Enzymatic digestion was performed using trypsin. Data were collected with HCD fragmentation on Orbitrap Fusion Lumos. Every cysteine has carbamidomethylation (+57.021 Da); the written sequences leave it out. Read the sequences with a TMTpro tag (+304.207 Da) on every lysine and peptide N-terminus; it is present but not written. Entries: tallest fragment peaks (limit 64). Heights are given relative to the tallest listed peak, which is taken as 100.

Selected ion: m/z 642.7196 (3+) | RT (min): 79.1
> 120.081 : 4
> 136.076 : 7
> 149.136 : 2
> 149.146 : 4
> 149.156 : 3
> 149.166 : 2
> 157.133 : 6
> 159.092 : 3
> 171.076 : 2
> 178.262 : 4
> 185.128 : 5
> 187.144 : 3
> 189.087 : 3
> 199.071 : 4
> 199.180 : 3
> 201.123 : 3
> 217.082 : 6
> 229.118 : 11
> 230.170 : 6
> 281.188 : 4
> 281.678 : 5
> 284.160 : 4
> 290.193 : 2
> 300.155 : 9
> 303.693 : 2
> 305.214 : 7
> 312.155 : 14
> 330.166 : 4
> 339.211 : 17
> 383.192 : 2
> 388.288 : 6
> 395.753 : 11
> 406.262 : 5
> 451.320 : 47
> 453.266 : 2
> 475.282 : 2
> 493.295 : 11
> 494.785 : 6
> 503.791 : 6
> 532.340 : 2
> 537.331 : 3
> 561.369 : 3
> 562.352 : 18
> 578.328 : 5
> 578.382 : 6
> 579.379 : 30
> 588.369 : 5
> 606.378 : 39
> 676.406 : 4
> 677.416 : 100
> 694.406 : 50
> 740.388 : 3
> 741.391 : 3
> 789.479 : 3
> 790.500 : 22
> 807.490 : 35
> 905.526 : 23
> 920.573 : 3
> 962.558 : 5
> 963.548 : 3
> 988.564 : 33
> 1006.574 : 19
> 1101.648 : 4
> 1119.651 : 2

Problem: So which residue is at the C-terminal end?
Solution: Residue: lysine (K).

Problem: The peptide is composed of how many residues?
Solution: Its length is 12 residues.

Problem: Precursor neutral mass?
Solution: It comes to 1925.137 Da, via (m/z − 1.00728) × 3.

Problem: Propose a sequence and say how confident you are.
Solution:
#1 TSIAIDTIIN[+0.9840]QK (99%)

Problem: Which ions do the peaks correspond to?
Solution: 157.133 -> int. IA-CO, 185.128 -> int. IA, 189.087 -> int. DT-CO, 199.071 -> int. DT-H2O, 201.123 -> int. SI, 217.082 -> int. DT, 229.118 -> int. ID, 281.678 -> y2-NH3²⁺, 290.193 -> y2²⁺, 300.155 -> int. AID, 305.214 -> intact tag, 312.155 -> int. IDT-H2O, 330.166 -> int. IDT, 406.262 -> b1, 451.320 -> y1, 475.282 -> b2-H2O, 493.295 -> b2, 561.369 -> y2-H2O, 562.352 -> y2-NH3, 578.382 -> a3, 579.379 -> y2, 588.369 -> b3-H2O, 606.378 -> b3, 677.416 -> b4, 694.406 -> y3, 789.479 -> y4-H2O, 790.500 -> b5, 807.490 -> y4, 905.526 -> b6, 920.573 -> y5, 988.564 -> b7-H2O, 1006.574 -> b7, 1101.648 -> b8-H2O, 1119.651 -> b8

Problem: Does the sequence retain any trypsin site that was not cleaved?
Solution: No missed cleavages.